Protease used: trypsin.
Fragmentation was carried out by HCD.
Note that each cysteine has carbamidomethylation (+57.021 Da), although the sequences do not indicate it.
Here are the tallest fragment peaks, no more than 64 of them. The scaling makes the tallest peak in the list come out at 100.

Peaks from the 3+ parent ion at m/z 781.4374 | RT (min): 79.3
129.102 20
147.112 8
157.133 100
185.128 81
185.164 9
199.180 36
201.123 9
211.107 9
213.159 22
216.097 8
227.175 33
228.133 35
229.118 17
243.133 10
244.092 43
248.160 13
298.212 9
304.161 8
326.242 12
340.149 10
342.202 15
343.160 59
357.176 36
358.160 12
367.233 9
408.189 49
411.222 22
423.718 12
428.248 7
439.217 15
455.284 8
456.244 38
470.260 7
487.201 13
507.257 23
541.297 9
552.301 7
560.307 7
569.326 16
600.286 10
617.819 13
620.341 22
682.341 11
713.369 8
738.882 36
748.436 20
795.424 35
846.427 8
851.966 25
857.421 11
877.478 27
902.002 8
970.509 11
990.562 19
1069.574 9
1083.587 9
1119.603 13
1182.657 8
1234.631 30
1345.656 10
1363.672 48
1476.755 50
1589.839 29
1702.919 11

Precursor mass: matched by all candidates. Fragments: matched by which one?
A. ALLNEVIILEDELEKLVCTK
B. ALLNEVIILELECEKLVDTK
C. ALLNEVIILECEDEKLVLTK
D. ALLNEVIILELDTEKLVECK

The peptide is ALLNEVIILEDELEKLVCTK (A). Matches (b and y ions) = 23 for A, 16 for B, 15 for C and 14 for D.

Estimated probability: 99%
Peak labels: y(1) = 147.11; y(2) = 248.16; y(3) = 408.19; y(4) = 507.26; y(5) = 620.34; y(6) = 748.44; y(7) = 877.48; y(8) = 990.56; y(9) = 1119.60; y(9)^2 = 560.31; y(10) = 1234.63; y(10)^2 = 617.82; y(11) = 1363.67; y(11)^2 = 682.34; y(12) = 1476.76; y(12)^2 = 738.88; y(13) = 1589.84; y(13)^2 = 795.42; y(14) = 1702.92; y(14)^2 = 851.97; b(2) = 185.13; b(3) = 298.21; b(5) = 541.30; y(1)-18 = 129.10; y(11)-18 = 1345.66; a(2) = 157.13; internal-VI-28 = 185.16; internal-LL-28 = 199.18; internal-EV-28 = 201.12; internal-EV-18 = 211.11; internal-VI = 213.16; internal-NE-28 = 216.10; internal-LL = 227.18; internal-LN = 228.13; internal-EV = 229.12; internal-LE = 243.13; internal-NE = 244.09; internal-VII = 326.24; internal-LED-18 = 340.15; internal-EVI = 342.20; internal-NEV = 343.16; internal-LNE = 357.18; internal-LED = 358.16; internal-EVII = 455.28; internal-LNEV = 456.24; internal-LLNE = 470.26; internal-LEDE = 487.20